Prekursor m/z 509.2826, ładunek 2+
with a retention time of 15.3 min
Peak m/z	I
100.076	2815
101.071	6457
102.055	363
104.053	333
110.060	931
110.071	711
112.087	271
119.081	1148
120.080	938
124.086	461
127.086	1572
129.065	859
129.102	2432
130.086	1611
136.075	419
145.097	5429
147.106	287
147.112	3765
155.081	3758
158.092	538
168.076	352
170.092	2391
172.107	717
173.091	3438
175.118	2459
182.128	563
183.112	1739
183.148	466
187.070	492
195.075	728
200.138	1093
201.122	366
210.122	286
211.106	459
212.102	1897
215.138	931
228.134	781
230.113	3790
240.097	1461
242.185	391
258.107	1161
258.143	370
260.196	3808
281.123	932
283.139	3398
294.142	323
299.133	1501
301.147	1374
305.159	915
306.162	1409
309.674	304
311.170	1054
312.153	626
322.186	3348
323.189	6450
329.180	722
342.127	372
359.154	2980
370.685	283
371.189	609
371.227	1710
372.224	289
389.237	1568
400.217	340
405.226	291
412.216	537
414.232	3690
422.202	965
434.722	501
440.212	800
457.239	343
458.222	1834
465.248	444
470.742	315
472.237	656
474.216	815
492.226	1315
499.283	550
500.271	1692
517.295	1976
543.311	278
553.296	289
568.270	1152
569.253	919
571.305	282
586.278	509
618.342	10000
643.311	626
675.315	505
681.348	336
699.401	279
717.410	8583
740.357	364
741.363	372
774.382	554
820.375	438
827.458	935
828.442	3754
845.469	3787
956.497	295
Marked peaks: 147.112 (y1 +K), 260.196 (y2 +I), 389.237 (y3 +E), 517.295 (y4 +Q), 618.342 (y5 +T), 309.674 (y5^2), 717.410 (y6 +V), 845.469 (y7 +Q), 173.091 (b2 +AT), 301.147 (b3 +Q), 400.217 (b4 +V), 129.102 (y1-H2O), 130.086 (y1-NH3), 242.185 (y2-H2O), 371.227 (y3-H2O), 499.283 (y4-H2O), 699.401 (y6-H2O), 827.458 (y7-H2O), 828.442 (y7-NH3), 414.232 (y7-H2O^2), 465.248 (y8-NH3^2), 155.081 (b2-H2O), 283.139 (b3-H2O), 740.357 (b7-H2O), 145.097 (a2), 372.224 (a4), 500.271 (p-H2O^2), 183.112 (int VT-H2O), 200.138 (int QV-CO), 201.122 (int VT), 212.102 (int TQ-H2O), 228.134 (int QV), 230.113 (int TQ), 240.097 (int QE-H2O), 258.107 (int QE), 311.170 (int TQV-H2O), 329.180 (int TQV), 359.154 (int TQE), 371.189 (int QEI), 457.239 (int QVTQ), 458.222 (int VTQE), 472.237 (int TQEI), 101.071 (imm Q), 102.055 (imm E)
Suggested sequence: ATQVTQEIK
How sure: almost certain, 99%
PTMs: none | Precursor mass error: +0.4 ppm | Explained intensity: 66% | Bonds covered: 7 of 8 | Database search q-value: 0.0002 | Protein: Gelsolin-like protein 1 (LOC116300248, A0A6P8IA26) | Position in protein: 222-230 | Measured neutral mass: 1016.551 Da

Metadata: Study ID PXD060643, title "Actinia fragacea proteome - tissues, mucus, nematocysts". The sample was obtained from Actinia fragacea. Experimental condition: extract: SDT buffer protein extract, trypsin digest. Enzymatic digestion was performed using trypsin. The mass spectrometer was Q Exactive HF.